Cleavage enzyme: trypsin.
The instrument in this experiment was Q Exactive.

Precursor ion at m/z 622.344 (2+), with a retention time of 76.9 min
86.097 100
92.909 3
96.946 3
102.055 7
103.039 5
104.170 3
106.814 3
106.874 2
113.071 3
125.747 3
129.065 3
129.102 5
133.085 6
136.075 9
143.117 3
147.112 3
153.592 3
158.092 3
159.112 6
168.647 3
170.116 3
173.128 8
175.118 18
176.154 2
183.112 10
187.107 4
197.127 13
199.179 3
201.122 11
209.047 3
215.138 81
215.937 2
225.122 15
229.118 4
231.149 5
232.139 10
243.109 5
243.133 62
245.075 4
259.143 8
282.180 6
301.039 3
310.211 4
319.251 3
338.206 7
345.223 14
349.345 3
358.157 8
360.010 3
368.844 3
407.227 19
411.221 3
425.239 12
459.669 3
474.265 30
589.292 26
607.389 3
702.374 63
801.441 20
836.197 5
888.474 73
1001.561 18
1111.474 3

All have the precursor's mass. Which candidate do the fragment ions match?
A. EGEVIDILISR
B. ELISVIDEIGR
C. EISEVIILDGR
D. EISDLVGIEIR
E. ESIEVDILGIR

The answer is ELISVIDEIGR, option B.

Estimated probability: 99%
Ions assigned: y1 (175.118); y2 (232.139); y3 (345.223); y4 (474.265); y5 (589.292); y6 (702.374); y7 (801.441); y8 (888.474); y9 (1001.561); b2 (243.133); y1-NH3 (158.092); b2-H2O (225.122); b3-H2O (338.206); b4-H2O (425.239); a1 (102.055); a2 (215.138); internal-SV-CO (159.112); internal-IS-CO (173.128); internal-IS-H2O (183.112); internal-SV (187.107); internal-IS (201.122); internal-ID (229.118); internal-DE (245.075); internal-IDE (358.157); imm(L/I) (86.097)